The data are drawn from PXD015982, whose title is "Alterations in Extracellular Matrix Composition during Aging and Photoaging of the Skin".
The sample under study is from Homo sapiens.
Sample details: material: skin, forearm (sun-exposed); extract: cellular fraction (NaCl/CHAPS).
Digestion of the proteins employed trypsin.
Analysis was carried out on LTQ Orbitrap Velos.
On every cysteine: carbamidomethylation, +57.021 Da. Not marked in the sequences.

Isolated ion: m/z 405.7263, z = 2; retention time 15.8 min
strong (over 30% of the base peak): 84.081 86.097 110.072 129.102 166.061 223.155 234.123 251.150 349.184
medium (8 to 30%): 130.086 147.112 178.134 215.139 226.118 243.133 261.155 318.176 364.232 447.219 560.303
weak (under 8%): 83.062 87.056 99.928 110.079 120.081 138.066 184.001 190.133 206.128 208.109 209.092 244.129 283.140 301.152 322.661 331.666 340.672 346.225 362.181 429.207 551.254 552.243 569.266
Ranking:
  LHLEGNK	very strong
Elemental formula: C35H59N11O11
Error: -1.9 ppm
Intensity explained: 77%
Bond coverage: 6 of 6
Species: Homo sapiens
Observed mass: 809.438 Da
Residues whose order the peaks leave open: none
Peak assignments: 147.112: y_1, 261.155: y_2, 318.176: y_3, 447.219: y_4, 560.303: y_5, 349.184: y_6^2, 251.150: b_2, 364.232: b_3, 129.102: y_1-18, 130.086: y_1-17, 244.129: y_2-17, 301.152: y_3-17, 429.207: y_4-18, 340.672: y_6-17^2, 346.225: b_3-18, 223.155: a_2, 215.139: int. LE-28, 243.133: int. LE, 84.081: imm K-17, 86.097: imm L/I, 87.056: imm N, 110.072: imm H